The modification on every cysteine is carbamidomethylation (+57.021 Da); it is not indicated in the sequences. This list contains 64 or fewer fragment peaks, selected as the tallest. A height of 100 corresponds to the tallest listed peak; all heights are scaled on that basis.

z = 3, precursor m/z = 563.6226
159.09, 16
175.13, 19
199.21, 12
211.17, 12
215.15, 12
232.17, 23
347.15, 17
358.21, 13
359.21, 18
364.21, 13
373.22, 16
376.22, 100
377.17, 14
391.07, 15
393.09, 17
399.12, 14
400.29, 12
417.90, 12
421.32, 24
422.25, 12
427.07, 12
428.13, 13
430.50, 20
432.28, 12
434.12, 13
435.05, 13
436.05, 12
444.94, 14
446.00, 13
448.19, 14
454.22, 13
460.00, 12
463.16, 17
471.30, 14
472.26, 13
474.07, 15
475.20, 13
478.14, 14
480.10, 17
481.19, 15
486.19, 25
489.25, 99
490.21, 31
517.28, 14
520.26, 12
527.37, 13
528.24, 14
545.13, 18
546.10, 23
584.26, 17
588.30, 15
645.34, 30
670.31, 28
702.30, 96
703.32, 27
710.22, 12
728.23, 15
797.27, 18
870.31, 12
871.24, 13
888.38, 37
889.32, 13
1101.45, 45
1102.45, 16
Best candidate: IGLHYGSCVGGVIGSGR - almost certain, 99%
Modified residues: only the fixed ones | Calculated mass: 1687.8464 Da | Matched intensity: 47% | Neutral mass: 1687.846 Da | Order not shown by the fragments: I1-H4, G6-C8, G14-S15
Assigned peaks: y4 = 376.22, y5 = 489.25, y8 = 702.30, b11 = 1101.45, b8 = 888.38, y5 isotope = 490.21, y7 = 645.34, b4 = 421.32, y2 = 232.17, y1 = 175.13, b5 = 584.26, b11 isotope = 1102.45, y6 = 588.30, y4 isotope = 377.17, b8^2 = 444.94, b8 isotope = 889.32, y4-18 = 358.21, b4^2 = 211.17

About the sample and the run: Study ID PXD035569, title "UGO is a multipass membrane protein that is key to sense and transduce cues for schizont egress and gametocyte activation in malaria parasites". Organism of origin: Plasmodium berghei ANKA. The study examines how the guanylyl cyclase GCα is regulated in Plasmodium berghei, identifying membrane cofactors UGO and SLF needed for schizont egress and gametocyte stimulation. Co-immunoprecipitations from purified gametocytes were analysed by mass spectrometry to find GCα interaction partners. Sample conditions: strain: ANKA; material: purified gametocytes; extract: co-immunoprecipitation, on-bead trypsin digest. The digestion used trypsin. For these measurements the instrument was Orbitrap Fusion Lumos. Fragment tolerance: 0.5 m/z.